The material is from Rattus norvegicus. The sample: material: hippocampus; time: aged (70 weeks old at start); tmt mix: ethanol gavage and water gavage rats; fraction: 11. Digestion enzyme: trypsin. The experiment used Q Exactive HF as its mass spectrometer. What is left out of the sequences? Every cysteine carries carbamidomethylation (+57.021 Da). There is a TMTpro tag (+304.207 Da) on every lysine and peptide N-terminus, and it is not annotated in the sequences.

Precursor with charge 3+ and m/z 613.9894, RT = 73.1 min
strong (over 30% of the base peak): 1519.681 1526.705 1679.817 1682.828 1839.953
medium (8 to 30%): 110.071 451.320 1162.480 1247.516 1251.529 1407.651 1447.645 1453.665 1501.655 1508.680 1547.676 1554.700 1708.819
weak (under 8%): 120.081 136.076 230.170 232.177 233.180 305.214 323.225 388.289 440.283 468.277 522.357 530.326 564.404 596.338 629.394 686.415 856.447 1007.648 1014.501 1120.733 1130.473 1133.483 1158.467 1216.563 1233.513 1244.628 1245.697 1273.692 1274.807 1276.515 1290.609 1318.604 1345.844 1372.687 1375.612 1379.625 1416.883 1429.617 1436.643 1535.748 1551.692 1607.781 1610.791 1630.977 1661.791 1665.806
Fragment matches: no ion series assigned
Likeliest peptide: unknown
Measured neutral mass: 1838.946 Da